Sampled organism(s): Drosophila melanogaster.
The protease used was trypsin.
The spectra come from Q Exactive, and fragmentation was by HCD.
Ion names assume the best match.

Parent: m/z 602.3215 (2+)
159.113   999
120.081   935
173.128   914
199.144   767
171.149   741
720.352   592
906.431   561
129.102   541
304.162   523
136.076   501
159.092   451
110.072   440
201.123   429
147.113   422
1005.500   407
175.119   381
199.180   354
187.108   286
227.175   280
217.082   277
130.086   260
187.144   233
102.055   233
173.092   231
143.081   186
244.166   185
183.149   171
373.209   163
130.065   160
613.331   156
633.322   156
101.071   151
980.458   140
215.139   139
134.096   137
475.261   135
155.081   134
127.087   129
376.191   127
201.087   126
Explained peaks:
175.119 → y1 +R
304.162 → y2 +E
633.322 → y5 +LTD
720.352 → y6 +S
906.431 → y7 +W
1005.500 → y8 +V
199.144 → b2 +VV
171.149 → a2
102.055 → immonium E
159.092 → immonium W
Proposed sequence: VVVWSLTDER (prob. 99%)
Chemical formula: C54H86N14O17; Error: -0.9 ppm; Explained intensity: 34%; Cleavages seen: 6 of 9; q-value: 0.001; From protein: RE25260p (CG2396, Q8SXT6); Measured neutral mass: 1202.628 Da; Stretches of unproven order: L6-D8